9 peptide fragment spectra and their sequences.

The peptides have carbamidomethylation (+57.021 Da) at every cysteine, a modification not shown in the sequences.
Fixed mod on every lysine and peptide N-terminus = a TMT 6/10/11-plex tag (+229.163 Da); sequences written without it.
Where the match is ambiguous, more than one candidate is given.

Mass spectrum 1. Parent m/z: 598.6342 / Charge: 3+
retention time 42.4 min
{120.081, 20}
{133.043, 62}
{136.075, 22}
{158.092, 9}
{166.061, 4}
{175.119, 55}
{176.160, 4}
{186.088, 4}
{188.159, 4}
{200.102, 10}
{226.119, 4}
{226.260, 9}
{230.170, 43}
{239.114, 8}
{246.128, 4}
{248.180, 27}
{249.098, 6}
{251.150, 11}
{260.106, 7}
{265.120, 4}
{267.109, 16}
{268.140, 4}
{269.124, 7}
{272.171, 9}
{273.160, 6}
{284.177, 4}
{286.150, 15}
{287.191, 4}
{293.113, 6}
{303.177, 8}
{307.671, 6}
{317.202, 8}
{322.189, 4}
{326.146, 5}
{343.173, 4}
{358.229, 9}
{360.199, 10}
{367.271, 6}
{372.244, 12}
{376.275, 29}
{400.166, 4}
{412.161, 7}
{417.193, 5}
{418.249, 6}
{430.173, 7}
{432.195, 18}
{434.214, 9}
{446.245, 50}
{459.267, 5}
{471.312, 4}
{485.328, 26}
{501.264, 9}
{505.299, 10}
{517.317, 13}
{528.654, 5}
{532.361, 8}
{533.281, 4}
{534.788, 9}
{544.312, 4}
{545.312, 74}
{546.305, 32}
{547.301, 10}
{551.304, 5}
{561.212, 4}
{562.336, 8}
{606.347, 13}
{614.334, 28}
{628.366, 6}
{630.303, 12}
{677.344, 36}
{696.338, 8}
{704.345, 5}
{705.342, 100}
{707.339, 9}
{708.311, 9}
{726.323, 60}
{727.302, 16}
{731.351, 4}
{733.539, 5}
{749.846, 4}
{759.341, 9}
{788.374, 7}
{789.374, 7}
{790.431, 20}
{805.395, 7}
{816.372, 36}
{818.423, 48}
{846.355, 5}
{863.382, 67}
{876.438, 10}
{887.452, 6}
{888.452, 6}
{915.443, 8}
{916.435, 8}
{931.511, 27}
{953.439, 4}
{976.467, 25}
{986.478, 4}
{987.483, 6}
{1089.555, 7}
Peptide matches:
1. SEVCILHEYMQR (confidence 0.99)
Mods: only the fixed ones
Formula: C74[13C]4H125N20[15N]O23S2
Calculated mass: 1792.8803 Da
Precursor error: +0.3 ppm
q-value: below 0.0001
Measured neutral mass: 1792.881 Da
Peak assignments: {"imm. C(cam)": 133.043, "imm. Y": 136.075, "y1-17": 158.092, "y1": 175.119, "tag ion": 230.170, "HE-28 internal": 239.114, "HE-18 internal": 249.098, "LH internal": 251.150, "VC internal": 260.106, "EY-28 internal": 265.120, "HE internal": 267.109, "y2-17": 286.150, "EY internal": 293.113, "y2": 303.177, "b1": 317.202, "HEY-18 internal": 412.161, "y3-17": 417.193, "a2": 418.249, "HEY internal": 430.173, "y6^2": 432.195, "y3": 434.214, "b2": 446.245, "a3": 517.317, "b7^2": 534.788, "b3": 545.312, "HEYM internal": 561.212, "a4": 677.344, "b4": 705.342, "y5-18": 708.311, "y5": 726.323, "a5": 790.431, "b5": 818.423, "y6-17": 846.355, "y6": 863.382, "b6": 931.511, "y7": 976.467, "y8": 1089.555}

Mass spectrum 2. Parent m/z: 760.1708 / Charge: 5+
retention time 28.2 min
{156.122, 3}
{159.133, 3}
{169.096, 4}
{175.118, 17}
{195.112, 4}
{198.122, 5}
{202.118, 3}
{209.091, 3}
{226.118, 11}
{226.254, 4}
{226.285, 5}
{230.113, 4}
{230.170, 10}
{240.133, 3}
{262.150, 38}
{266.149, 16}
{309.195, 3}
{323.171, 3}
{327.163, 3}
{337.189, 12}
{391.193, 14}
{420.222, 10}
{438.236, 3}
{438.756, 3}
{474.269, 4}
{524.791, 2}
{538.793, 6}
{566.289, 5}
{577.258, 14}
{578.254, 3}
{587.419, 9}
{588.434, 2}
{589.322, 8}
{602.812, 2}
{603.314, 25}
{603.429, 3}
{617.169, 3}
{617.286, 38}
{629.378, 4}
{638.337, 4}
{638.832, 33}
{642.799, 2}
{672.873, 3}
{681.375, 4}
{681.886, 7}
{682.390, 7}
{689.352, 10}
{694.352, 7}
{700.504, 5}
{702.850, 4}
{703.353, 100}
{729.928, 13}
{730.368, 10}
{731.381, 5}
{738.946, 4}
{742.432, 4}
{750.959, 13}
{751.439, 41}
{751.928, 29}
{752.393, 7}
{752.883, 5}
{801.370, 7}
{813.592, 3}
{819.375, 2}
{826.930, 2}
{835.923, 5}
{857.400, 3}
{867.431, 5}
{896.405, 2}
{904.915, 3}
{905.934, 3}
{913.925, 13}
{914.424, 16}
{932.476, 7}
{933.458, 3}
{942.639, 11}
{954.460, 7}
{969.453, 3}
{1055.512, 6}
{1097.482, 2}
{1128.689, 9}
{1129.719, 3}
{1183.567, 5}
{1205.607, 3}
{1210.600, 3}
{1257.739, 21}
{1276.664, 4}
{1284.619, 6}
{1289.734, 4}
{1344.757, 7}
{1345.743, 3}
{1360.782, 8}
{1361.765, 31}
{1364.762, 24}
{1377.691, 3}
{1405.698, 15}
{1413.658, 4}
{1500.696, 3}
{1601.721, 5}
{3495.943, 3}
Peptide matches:
1. KCEAEEAEPPAATQPQTSETQTSHLPESER (confidence 0.99)
Mods: only the fixed ones
Formula: C152[13C]8H256N42[15N]2O60S
Calculated mass: 3795.8263 Da
Precursor error: -2.3 ppm
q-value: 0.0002
Measured neutral mass: 3795.818 Da
Peak assignments: {"PA internal": 169.096, "y1": 175.118, "PP internal": 195.112, "QP-28 internal": 198.122, "TQ-28 internal": 202.118, "QP internal": 226.118, "TQ internal": 230.113, "tag ion": 230.170, "PAA internal": 240.133, "PPA internal": 266.149, "TQP internal": 327.163, "PPAA internal": 337.189, "y3": 391.193, "PPAAT internal": 438.236, "b3^2": 438.756, "b4^2": 474.269, "b5^2": 538.793, "PPAATQ internal": 566.289, "b6^2": 603.314, "y5": 617.286, "b7^2": 638.832, "b8-18^2": 694.352, "b8^2": 703.353, "y6": 730.368, "y14^2": 801.370, "b11^2": 835.923, "y7": 867.431, "y16-18^2": 904.915, "y16^2": 913.925, "y16^2+i": 914.424, "y8": 954.460, "y9": 1055.512, "y10": 1183.567, "b7": 1276.664, "y11": 1284.619, "b8": 1405.698, "y12": 1413.658, "y13": 1500.696, "y14": 1601.721}

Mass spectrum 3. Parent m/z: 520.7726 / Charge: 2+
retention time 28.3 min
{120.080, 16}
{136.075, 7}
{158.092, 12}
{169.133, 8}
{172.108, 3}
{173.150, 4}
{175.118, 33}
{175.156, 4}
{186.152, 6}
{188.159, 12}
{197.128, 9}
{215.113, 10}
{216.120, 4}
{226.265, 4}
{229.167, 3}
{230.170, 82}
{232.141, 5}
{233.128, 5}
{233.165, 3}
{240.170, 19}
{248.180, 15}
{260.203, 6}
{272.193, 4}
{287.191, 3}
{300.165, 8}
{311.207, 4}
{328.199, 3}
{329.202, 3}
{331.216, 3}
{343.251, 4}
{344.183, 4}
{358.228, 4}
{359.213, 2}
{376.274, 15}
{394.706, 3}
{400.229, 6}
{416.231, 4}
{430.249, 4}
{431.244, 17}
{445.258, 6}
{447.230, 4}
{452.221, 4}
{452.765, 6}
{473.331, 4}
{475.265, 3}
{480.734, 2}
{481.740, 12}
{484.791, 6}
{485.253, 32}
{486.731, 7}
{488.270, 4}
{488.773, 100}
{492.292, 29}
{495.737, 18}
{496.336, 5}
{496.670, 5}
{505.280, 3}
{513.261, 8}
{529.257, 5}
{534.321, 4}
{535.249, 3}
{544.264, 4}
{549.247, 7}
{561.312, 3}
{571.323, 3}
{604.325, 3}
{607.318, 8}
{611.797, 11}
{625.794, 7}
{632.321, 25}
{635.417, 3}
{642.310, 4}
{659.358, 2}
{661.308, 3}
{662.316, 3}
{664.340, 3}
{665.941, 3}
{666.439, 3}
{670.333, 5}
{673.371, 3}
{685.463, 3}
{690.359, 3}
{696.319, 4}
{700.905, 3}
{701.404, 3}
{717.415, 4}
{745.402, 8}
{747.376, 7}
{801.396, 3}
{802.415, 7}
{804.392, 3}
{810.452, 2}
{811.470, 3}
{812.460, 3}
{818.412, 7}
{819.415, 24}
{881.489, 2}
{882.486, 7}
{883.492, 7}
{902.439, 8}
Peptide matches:
1. GM[Oxidation]DFIGR (confidence 0.98)
Mods: oxidation on M2
Formula: C42[13C]4H74N11[15N]O13S
Calculated mass: 1039.5324 Da
Precursor error: -1.6 ppm
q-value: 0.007
Measured neutral mass: 1039.531 Da
Peak assignments: {"imm. F": 120.080, "y1-17": 158.092, "y1": 175.118, "y2-17": 215.113, "tag ion": 230.170, "y2": 232.141, "b1": 287.191, "y3-17": 328.199, "y4-17": 475.265, "b3-64": 485.253, "precursor-64^2": 488.773, "y4": 492.292, "b3": 549.247, "y5": 607.318, "b4-64": 632.321, "y6-64": 690.359, "b4": 696.319, "b5-64": 745.402}

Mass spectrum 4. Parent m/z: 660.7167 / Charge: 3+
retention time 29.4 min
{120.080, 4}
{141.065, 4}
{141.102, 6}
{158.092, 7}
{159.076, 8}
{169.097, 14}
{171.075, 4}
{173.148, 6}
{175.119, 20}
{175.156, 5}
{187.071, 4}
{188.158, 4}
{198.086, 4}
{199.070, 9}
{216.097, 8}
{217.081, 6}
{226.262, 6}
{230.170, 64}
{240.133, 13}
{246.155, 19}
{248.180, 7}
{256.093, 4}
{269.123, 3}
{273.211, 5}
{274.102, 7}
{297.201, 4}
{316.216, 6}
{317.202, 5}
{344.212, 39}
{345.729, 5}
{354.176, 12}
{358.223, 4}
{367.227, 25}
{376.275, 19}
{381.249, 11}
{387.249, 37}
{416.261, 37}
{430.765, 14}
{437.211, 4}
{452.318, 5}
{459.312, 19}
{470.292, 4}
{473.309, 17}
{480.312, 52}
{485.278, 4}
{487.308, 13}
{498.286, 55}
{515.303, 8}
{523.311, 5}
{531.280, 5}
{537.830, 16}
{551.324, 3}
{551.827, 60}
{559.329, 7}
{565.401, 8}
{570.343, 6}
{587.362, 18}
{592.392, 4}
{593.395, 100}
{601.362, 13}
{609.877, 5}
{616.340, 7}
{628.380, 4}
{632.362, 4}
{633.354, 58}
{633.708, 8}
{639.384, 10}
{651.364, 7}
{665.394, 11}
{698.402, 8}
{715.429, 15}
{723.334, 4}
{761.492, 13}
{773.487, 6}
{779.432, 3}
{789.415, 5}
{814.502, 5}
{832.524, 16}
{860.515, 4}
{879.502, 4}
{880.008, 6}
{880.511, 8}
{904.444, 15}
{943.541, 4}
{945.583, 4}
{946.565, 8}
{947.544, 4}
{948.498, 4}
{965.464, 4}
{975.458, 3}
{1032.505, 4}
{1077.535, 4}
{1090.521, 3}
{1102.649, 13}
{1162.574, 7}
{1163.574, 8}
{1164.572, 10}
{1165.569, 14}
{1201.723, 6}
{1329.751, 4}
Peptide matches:
1. KADSLEVQQM[Oxidation]K (confidence 0.99)
Mods: oxidation on M10
Formula: C77[13C]12H153N18[15N]3O26S
Calculated mass: 1979.1330 Da
Precursor error: -2.4 ppm
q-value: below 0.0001
Measured neutral mass: 1979.128 Da
Peak assignments: {"tag ion": 230.170, "y1": 376.275, "b3^2": 387.249, "b4^2": 430.765, "y2-64": 459.312, "b5^2": 487.308, "y2": 523.311, "b6^2": 551.827, "b7^2": 601.362, "y3-18": 633.354, "precursor-64^3": 639.384, "y3": 651.364, "b8^2": 665.394, "y4-64": 715.429, "b3": 773.487, "y4": 779.432, "y5-64": 814.502, "a4": 832.524, "b4": 860.515, "y6-64": 943.541, "b6": 1102.649, "b7": 1201.723}

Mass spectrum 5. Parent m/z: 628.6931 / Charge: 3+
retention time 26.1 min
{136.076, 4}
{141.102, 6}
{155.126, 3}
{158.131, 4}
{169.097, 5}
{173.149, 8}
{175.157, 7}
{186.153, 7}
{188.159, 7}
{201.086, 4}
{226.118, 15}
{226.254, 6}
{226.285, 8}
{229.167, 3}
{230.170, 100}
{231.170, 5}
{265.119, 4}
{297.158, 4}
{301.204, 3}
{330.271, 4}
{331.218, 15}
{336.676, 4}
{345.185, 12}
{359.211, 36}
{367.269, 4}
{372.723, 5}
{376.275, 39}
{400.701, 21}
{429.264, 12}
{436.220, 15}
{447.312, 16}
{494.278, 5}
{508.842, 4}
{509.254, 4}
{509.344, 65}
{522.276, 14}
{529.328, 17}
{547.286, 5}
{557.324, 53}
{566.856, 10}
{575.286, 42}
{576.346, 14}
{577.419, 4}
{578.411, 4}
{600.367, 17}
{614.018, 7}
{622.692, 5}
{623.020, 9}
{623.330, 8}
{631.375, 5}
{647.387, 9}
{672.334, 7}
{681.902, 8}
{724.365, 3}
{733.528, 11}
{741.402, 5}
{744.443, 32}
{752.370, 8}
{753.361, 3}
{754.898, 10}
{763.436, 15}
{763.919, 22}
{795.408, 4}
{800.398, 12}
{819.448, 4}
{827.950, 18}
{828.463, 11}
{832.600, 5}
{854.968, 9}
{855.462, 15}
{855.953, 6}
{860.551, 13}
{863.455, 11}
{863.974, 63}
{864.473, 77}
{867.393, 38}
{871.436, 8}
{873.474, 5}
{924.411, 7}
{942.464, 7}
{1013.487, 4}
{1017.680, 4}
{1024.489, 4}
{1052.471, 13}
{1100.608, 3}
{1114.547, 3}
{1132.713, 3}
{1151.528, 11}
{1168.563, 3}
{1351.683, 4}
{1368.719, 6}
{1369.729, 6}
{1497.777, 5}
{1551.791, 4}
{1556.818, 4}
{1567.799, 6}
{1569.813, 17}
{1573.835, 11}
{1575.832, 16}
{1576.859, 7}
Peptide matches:
1. EYTEDGQVKK (confidence 0.99)
Mods: only the fixed ones
Formula: C75[13C]12H141N16[15N]3O26
Calculated mass: 1883.0609 Da
Precursor error: -1.8 ppm
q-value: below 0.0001
Measured neutral mass: 1883.057 Da
Peak assignments: {"imm. Y": 136.076, "tag ion": 230.170, "a1": 331.218, "b1": 359.211, "y2^2": 367.269, "y1": 376.275, "a2": 494.278, "y5^2": 509.344, "b2": 522.276, "y6^2": 566.856, "precursor-18^3": 622.692, "precursor-17^3": 623.020, "b3": 623.330, "y7^2": 631.375, "y8^2": 681.902, "a4": 724.365, "y2": 733.528, "b4": 752.370, "b9^2": 754.898, "y9^2": 763.436, "y3": 832.600, "b5": 867.393, "b6": 924.411, "y5": 1017.680, "b7": 1052.471, "y6": 1132.713, "b8": 1151.528}

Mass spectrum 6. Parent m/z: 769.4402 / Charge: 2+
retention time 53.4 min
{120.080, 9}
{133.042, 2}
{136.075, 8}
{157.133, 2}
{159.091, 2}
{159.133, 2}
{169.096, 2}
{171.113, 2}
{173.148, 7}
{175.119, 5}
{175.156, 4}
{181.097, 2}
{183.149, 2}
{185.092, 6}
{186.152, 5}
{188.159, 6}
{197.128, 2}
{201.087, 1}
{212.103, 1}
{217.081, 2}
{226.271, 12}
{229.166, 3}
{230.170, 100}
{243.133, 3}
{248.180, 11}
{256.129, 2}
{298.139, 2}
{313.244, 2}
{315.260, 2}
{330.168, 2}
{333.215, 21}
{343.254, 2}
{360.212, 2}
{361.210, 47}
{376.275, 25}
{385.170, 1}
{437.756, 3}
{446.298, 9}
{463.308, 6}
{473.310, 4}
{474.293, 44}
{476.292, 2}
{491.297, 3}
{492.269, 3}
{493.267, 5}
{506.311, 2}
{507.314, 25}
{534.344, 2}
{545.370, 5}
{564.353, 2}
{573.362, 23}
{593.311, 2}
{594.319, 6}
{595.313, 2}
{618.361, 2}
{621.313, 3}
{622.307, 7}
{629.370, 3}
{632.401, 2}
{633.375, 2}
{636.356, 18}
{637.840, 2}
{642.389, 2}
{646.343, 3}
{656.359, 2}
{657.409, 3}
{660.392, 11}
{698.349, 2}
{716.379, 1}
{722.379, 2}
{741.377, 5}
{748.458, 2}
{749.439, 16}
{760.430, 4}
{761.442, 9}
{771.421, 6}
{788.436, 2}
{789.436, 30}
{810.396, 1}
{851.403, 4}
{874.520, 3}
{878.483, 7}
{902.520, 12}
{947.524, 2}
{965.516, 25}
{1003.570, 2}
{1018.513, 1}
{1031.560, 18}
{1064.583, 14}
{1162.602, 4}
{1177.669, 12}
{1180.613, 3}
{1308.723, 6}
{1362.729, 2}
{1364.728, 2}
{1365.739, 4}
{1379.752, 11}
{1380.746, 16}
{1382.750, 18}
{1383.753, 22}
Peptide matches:
1. MLVSEIEMK (confidence 0.99)
Mods: only the fixed ones
Formula: C62[13C]8H122N12[15N]2O19S2
Calculated mass: 1536.8661 Da
Precursor error: -0.2 ppm
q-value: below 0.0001
Measured neutral mass: 1536.866 Da
Peak assignments: {"SE internal": 217.081, "tag ion": 230.170, "EI internal": 243.133, "SEI internal": 330.168, "a1": 333.215, "b1": 361.210, "y1": 376.275, "a2": 446.298, "b2": 474.293, "y2": 507.314, "a3": 545.370, "b3": 573.362, "a4": 632.401, "y3": 636.356, "b4-18": 642.389, "b4": 660.392, "y4": 749.439, "precursor-18^2": 760.430, "a5": 761.442, "b5-18": 771.421, "b5": 789.436, "a6": 874.520, "y5": 878.483, "b6": 902.520, "y6": 965.516, "a7": 1003.570, "b7": 1031.560, "y7": 1064.583, "b8": 1162.602, "y8": 1177.669}

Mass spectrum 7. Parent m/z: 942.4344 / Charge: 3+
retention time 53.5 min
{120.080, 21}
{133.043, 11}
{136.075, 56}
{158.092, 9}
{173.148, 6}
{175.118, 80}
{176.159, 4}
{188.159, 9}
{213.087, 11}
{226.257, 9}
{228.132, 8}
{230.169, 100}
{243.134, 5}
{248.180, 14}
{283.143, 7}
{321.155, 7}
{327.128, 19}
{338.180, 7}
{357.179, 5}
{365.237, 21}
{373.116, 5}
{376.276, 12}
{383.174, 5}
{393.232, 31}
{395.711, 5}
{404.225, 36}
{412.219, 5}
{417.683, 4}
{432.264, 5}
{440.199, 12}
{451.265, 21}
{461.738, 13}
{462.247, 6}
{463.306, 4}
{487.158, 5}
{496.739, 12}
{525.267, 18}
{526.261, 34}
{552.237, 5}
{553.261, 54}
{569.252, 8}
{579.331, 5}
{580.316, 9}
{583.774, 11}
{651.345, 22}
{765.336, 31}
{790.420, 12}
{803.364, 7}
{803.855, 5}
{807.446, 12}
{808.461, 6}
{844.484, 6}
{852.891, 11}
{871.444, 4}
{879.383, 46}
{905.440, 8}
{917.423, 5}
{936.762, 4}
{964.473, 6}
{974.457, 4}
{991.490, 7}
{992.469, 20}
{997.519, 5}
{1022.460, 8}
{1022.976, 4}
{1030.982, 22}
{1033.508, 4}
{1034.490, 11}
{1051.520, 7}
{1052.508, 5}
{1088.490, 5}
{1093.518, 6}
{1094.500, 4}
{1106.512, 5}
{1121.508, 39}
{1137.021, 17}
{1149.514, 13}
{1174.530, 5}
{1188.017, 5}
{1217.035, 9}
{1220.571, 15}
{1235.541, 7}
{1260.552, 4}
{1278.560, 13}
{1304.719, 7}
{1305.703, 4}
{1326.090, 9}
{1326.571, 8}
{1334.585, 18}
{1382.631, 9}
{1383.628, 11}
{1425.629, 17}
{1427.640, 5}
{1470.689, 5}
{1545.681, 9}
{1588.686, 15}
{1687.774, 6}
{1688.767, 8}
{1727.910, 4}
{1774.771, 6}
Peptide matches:
1. YCPDNLEVYFEDEDRAELYR (confidence 0.99)
Mods: only the fixed ones
Formula: C122[13C]4H182N29[15N]O42S
Calculated mass: 2824.2853 Da
Precursor error: -1.4 ppm
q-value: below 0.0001
Measured neutral mass: 2824.281 Da
Peak assignments: {"imm. F": 120.080, "imm. C(cam)": 133.043, "imm. Y": 136.075, "y1-17": 158.092, "y1": 175.118, "PD internal": 213.087, "NL internal": 228.132, "tag ion": 230.169, "LE internal": 243.134, "y2-17": 321.155, "PDN internal": 327.128, "y2": 338.180, "a1": 365.237, "CPD internal": 373.116, "b1": 393.232, "y6-17^2": 395.711, "y6^2": 404.225, "y3": 451.265, "y7^2": 461.738, "CPDN internal": 487.158, "a2": 525.267, "y8^2": 526.261, "b2": 553.261, "PDNLE internal": 569.252, "y9^2": 583.774, "y5": 651.345, "b4": 765.336, "y6-17": 790.420, "y12^2": 803.364, "y6": 807.446, "y13^2": 852.891, "b5": 879.383, "y7-17": 905.440, "y14^2": 917.423, "precursor-17^3": 936.762, "a6": 964.473, "b6-18": 974.457, "b6": 992.469, "y16-17^2": 1022.460, "y16^2": 1030.982, "y8-18": 1033.508, "y8-17": 1034.490, "y8": 1051.520, "y17^2": 1088.490, "a7": 1093.518, "b7": 1121.508, "y18^2": 1137.021, "y9-17": 1149.514, "b17^2": 1188.017, "y19^2": 1217.035, "b8": 1220.571, "b18-18^2": 1235.541, "y10-17": 1278.560, "b19^2": 1326.090, "b9": 1383.628, "y11-17": 1425.629, "y12-17": 1588.686, "y13-17": 1687.774, "y13-17+i": 1688.767, "b12": 1774.771}

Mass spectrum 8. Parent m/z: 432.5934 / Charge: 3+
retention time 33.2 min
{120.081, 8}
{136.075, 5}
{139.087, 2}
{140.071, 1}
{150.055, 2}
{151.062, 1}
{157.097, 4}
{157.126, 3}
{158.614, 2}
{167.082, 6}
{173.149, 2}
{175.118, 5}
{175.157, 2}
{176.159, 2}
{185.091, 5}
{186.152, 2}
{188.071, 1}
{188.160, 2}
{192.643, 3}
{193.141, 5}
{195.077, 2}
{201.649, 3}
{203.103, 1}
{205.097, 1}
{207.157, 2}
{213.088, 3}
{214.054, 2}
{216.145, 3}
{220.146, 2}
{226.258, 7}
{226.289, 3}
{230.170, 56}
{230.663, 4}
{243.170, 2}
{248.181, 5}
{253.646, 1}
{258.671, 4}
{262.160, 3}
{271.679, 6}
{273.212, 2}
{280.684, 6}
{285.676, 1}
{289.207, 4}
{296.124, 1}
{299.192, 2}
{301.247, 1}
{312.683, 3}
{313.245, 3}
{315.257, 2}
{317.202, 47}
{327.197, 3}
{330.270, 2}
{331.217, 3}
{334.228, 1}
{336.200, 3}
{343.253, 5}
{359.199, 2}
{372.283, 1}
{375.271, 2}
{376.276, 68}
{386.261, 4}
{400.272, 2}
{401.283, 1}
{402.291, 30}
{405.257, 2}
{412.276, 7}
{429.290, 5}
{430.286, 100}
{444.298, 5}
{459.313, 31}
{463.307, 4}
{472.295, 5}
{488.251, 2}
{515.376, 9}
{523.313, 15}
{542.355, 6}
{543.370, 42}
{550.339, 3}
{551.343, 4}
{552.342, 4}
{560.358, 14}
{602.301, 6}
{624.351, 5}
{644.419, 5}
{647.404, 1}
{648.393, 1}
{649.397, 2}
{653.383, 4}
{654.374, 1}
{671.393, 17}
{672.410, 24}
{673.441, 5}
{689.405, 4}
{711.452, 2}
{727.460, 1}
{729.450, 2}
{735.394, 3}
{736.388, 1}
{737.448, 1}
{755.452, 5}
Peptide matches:
1. SIIETM[Oxidation]K (confidence 0.98)
Mods: oxidation on M6
Formula: C51[13C]8H104N10[15N]2O17S
Calculated mass: 1294.7572 Da
Precursor error: +0.9 ppm
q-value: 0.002
Measured neutral mass: 1294.758 Da
Peak assignments: {"tag ion": 230.170, "y2-17^2": 253.646, "y2^2": 262.160, "y3-64^2": 280.684, "a1": 289.207, "y3^2": 312.683, "b1": 317.202, "y6^3": 327.197, "y1": 376.276, "a2": 402.291, "b2-18": 412.276, "b2": 430.286, "y2-64": 459.313, "a3": 515.376, "y2": 523.313, "b3": 543.370, "y3-64": 560.358, "a4": 644.419, "b4": 672.410, "y4-64": 689.405, "y4-18": 735.394, "b5-18": 755.452}

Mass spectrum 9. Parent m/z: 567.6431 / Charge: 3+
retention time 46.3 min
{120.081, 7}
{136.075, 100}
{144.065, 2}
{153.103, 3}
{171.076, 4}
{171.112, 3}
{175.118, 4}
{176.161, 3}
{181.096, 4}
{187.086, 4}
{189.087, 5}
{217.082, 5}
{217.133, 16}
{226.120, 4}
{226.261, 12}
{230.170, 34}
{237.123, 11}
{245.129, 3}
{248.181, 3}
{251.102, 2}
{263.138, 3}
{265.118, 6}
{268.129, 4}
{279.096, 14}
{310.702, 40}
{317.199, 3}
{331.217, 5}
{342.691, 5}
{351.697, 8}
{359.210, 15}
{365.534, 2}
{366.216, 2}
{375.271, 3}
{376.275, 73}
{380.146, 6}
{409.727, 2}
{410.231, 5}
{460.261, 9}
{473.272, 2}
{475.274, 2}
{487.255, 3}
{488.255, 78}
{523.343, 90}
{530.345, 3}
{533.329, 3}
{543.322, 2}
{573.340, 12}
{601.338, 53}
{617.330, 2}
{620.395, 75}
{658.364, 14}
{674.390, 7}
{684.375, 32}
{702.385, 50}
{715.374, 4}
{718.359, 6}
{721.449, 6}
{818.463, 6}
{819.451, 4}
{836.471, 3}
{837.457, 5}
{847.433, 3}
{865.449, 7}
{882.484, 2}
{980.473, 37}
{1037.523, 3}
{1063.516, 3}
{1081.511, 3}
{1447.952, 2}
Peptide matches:
1. EEITYDTPFK (confidence 0.99)
Mods: only the fixed ones
Formula: C73[13C]8H123N13[15N]2O24
Calculated mass: 1699.9074 Da
Precursor error: +0.0 ppm
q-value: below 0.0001
Measured neutral mass: 1699.907 Da
Peak assignments: {"imm. F": 120.081, "imm. Y": 136.075, "DT-28 internal": 189.087, "DT internal": 217.082, "PF-28 internal": 217.133, "tag ion": 230.170, "TY-28 internal": 237.123, "PF internal": 245.129, "YD-28 internal": 251.102, "TY internal": 265.118, "YD internal": 279.096, "y3^2": 310.702, "a1": 331.217, "b1": 359.210, "y1": 376.275, "TYD internal": 380.146, "a2": 460.261, "b2": 488.255, "y2": 523.343, "a3": 573.340, "b3": 601.338, "y3": 620.395, "a4": 674.390, "b4-18": 684.375, "b4": 702.385, "y4": 721.449, "y5-18": 818.463, "y5-17": 819.451, "y5": 836.471, "a5": 837.457, "b5-18": 847.433, "b5": 865.449, "b6": 980.473, "b7-18": 1063.516}

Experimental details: The sample under study is from Homo sapiens. Cell pellets lysed in SDT buffer, FASP trypsin digestion, TMT 6-plex labelling, high-pH reverse-phase fractionation, nanoLC C18 separation, Orbitrap data-dependent top10 HCD acquisition in positive mode. The sample: strain: SaOS-2; material: osteosarcoma cells; tmt mix: MST4 overexpression and empty vector control, three replicates each. Cleaved with trypsin. Acquisition: HCD on Orbitrap Fusion.